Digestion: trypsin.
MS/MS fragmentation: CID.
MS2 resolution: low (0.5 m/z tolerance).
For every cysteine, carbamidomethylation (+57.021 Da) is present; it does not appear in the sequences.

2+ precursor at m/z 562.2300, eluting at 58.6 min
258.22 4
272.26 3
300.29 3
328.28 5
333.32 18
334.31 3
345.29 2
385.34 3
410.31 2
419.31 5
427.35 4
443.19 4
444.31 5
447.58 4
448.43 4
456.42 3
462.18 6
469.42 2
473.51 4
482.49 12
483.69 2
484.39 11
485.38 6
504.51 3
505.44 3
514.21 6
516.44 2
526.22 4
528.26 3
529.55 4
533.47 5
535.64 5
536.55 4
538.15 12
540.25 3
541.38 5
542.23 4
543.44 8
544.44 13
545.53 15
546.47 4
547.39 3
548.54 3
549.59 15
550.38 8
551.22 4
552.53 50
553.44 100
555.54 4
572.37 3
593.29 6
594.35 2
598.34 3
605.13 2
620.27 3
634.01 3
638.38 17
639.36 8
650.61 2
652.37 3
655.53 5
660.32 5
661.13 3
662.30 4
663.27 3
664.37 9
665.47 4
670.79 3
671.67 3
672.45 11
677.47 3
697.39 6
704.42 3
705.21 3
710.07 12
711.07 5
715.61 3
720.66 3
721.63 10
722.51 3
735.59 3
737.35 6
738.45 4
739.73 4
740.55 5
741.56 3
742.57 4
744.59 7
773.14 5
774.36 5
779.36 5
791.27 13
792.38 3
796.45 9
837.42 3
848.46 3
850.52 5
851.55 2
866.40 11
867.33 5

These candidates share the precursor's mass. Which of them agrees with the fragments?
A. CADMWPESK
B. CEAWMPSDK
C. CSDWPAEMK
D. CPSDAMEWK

D - CPSDAMEWK. Ion types: b and y; matched: 2 for A, 2 for B, 2 for C and 11 for D.

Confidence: confident, 99%
Peaks accounted for:
333.32	y2
462.18	y3
482.49	y8 2+
553.44	parent-H2O 2+
593.29	y4
594.35	y4 M+1
662.30	b6
664.37	y5
665.47	y5 M+1
779.36	y6
791.27	b7
792.38	b7 M+1
866.40	y7
867.33	y7 M+1